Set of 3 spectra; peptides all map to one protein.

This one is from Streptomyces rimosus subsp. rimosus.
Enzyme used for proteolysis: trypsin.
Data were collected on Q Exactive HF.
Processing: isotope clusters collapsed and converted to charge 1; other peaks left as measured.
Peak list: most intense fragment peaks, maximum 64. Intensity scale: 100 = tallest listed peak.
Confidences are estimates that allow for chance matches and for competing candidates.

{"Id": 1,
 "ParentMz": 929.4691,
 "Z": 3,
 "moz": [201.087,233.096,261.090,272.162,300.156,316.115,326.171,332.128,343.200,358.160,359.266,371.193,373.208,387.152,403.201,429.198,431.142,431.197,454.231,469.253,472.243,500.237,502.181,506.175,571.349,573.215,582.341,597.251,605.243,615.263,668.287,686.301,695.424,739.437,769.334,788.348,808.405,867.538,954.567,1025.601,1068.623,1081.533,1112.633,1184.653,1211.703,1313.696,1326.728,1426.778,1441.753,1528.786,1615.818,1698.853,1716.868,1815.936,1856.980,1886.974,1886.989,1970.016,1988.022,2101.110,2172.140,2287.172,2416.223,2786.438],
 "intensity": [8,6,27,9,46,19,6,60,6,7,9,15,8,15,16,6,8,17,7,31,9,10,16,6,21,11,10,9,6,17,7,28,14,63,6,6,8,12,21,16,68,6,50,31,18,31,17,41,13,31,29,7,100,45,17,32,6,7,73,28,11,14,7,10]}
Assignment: ALDAEDAITAVTSSDDVSASKPAPDLVK
How sure: confident, 99%
Not ruled out: none found
Peaks accounted for: 1716.868: y17 | 1988.022: y20 | 739.437: y7 | 1112.633: y11 | 300.156: b3 | 1815.936: y18 | 1886.974: y19 | 1528.786: y15 | 1615.818: y16 | 2101.110: y21 | 686.301: b7 | 571.349: y5 | 954.567: y9 | 316.115: internal-DAE | 1211.703: y12 | 615.263: b6 | 1326.728: y13 | 1025.601: y10 | 387.152: internal-AEDA | 371.193: b4 | 2287.172: y23 | 1441.753: y14 | 867.538: y8 | 2172.140: y22 | 500.237: b5 | 597.251: b6-H2O | 472.243: a5 | 359.266: y3 | 272.162: a3 | 373.208: internal-TAVT | 431.142: internal-DAED | 201.087: internal-AE | 1698.853: y17-H2O | 2416.223: y24 | 1970.016: y20-H2O | 668.287: b7-H2O | 326.171: internal-PDL | 429.198: internal-LDAE | 343.200: a4

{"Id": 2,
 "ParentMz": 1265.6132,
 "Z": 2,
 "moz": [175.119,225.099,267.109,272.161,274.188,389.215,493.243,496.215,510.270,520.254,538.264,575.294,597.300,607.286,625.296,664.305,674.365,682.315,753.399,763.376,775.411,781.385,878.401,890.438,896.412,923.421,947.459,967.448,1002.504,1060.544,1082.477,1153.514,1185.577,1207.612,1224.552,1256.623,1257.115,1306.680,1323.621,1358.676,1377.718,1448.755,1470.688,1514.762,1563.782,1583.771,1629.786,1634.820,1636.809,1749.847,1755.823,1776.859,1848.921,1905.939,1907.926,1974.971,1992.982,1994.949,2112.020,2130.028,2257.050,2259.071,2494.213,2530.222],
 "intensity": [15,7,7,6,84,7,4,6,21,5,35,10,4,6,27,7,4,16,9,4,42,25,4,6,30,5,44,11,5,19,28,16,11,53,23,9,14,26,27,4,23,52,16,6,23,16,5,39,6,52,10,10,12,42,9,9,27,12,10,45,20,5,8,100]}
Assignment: SALEHSGVDADAAVFIGDTVWDVR
How sure: confident, 99%
Not ruled out: none found
Peaks accounted for: 2530.222: parent | 274.188: y2 | 1207.612: y10 | 1448.755: y13 | 1749.847: y16 | 2130.028: y20 | 947.459: y8 | 1905.939: y18 | 775.411: y6 | 1634.820: y15 | 538.264: b5 | 896.412: b9 | 1082.477: b11 | 625.296: b6 | 1323.621: b14 | 1992.982: y19 | 1306.680: y11 | 781.385: b8 | 1563.782: y14 | 1377.718: y12 | 1224.552: b13 | 510.270: a5 | 2257.050: b22 | 1060.544: y9 | 1470.688: b15 | 682.315: b7 | 1583.771: b16 | 1153.514: b12 | 175.119: y1 | 1848.921: y17 | 967.448: b10 | 2112.020: y20-H2O | 1755.823: b18 | 575.294: y4 | 1974.971: y19-H2O | 664.305: b7-H2O | 389.215: y3 | 225.099: internal-HS | 267.109: internal-EH | 272.161: b3 | 607.286: b6-H2O | 890.438: y7 | 2259.071: y21 | 520.254: b5-H2O | 674.365: y5 | 597.300: a6 | 763.376: b8-H2O

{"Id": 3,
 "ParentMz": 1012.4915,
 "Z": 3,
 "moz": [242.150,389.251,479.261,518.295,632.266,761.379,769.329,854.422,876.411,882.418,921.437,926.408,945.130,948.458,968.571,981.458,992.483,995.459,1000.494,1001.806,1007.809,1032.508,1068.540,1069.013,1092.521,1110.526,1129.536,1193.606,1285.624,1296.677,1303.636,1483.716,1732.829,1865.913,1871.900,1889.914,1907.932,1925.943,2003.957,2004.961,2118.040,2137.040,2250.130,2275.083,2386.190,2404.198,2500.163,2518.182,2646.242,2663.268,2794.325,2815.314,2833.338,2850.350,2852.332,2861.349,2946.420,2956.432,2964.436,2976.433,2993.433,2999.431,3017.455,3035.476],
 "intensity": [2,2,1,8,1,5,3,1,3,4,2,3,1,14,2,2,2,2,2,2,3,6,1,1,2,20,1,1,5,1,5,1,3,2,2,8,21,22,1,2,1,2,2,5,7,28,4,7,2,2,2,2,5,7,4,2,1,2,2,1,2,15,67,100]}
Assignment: AIGMGSDHLLDHLLSGDRDRDQDETIR
How sure: confident, 99%
Not ruled out: none found
Peaks accounted for: 3035.476: parent | 2404.198: y20 | 1925.943: y16 | 1907.932: y16-H2O | 1110.526: b11 | 518.295: y4 | 2386.190: y20-H2O | 2518.182: b23 | 1032.508: y8 | 761.379: y6 | 1285.624: y10-H2O | 1303.636: y10 | 2833.338: y25-H2O | 2275.083: b21 | 882.418: b9 | 2500.163: b23-H2O | 1732.829: b17 | 769.329: b8 | 876.411: y7 | 2004.961: b19 isotope | 2794.325: y24 | 2646.242: y23-NH3 | 242.150: b3 | 2964.436: y26 | 2663.268: y23 | 2250.130: y19-NH3 | 389.251: y3 | 1092.521: b11-H2O | 2861.349: b26 | 1871.900: b18-NH3 | 2137.040: y18-NH3 | 1069.013: y18-NH3++ | 2946.420: y26-H2O | 854.422: a9 | 2003.957: b19 | 1193.606: y20-H2O++ | 632.266: b7 | 1129.536: y9-H2O | 479.261: internal-DHLL

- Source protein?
  Phosphoglycolate phosphatase (gph1, A0ABY3YVZ8).

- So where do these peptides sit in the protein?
  AIGMGSDHLLDHLLSGDRDRDQDETIR (45-71), ALDAEDAITAVTSSDDVSASKPAPDLVK (122-149), SALEHSGVDADAAVFIGDTVWDVR (150-173).

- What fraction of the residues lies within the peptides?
  Out of 225 residues, 79; that is 35%.